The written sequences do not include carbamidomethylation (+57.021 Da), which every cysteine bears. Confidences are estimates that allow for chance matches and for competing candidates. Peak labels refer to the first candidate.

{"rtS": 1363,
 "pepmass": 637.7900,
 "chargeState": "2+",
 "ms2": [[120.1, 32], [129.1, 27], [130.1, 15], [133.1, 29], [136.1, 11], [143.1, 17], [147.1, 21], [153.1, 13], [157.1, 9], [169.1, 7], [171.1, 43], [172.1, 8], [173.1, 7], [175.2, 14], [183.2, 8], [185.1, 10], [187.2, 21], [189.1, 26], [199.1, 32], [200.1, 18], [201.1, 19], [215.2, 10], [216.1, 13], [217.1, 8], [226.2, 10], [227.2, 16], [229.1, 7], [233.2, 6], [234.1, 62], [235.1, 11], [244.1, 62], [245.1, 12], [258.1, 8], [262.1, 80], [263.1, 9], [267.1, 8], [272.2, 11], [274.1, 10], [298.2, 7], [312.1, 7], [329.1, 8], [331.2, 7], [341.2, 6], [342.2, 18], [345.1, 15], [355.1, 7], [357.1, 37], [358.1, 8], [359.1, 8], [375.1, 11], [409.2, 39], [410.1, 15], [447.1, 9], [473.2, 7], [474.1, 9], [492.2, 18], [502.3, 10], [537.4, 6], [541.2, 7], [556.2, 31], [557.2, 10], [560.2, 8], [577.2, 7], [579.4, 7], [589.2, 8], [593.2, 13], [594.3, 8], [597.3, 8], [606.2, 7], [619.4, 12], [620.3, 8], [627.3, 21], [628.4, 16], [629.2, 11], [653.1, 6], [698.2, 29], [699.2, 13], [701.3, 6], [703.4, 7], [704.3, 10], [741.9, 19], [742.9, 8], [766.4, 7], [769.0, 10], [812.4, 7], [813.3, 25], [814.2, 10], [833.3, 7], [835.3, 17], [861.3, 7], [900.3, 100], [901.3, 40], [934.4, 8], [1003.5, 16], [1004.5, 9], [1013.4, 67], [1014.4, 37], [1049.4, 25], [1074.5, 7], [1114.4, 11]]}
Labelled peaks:
147.1,y1
262.1,y2
409.2,y3
556.2,y4
627.3,y5
698.2,y6
813.3,y7
900.3,y8
1114.4,y10
375.1,b3
577.2,b5
129.1,y1-H2O
357.1,b3-H2O
701.3,b7-H2O
234.1,a2
244.1,b2-H2O or y2-H2O
1013.4,y9 or b9
120.1,immonium F
358.1,b3-H2O isotope
557.2,y4 isotope
699.2,y6 isotope
814.2,y7 isotope
901.3,y8 isotope
ID: CTISDAAFFDK
P(correct): 99%
Not ruled out: none
Precursor error: +0.4 ppm; Intensity explained: 45%; Bond coverage: 9 of 10; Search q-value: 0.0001; Source protein: Paired amphipathic helix protein Sin3a (Sin3A, A0A0B4K765); Residues: 917-927; Neutral mass: 1273.565 Da; Residues the ladder does not order: T2-I3

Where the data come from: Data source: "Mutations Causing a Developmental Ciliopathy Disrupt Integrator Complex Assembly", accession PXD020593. Species in the dataset: Drosophila melanogaster and Homo sapiens. The sample: strain: S2. Protein cleavage by trypsin. MS/MS acquired on Orbitrap Fusion. MS2 resolution: low (0.5 m/z tolerance).